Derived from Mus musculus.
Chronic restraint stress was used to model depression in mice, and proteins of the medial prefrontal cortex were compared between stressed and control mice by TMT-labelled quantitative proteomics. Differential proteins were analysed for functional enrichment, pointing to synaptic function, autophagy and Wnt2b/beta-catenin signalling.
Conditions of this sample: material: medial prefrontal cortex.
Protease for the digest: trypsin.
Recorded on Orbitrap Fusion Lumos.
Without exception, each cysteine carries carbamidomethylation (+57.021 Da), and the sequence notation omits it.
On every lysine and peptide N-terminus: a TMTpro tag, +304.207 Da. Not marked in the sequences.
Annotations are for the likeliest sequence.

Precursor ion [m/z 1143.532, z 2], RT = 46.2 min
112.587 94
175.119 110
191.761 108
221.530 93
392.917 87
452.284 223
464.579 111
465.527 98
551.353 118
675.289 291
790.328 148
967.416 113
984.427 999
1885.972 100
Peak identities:
- y1+, 175.12
- y5+, 675.29
- y8+, 984.43
- b1+, 452.28
- b2+, 551.35
Candidate peptides:
#1 FVMDGGYLDPPDNCPER, probability 90%
Molecular formula: C93[13C]7H149N23[15N]2O32S2
Calculated monoisotopic mass: 2285.0417 Da
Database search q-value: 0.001
Source protein: Insulin receptor (Insr, P15208)
Protein positions: 1238-1254
Species: Mus musculus
Measured neutral mass: 2285.049 Da
Residues whose order the peaks leave open: M3-D9, P10-D12, N13-E16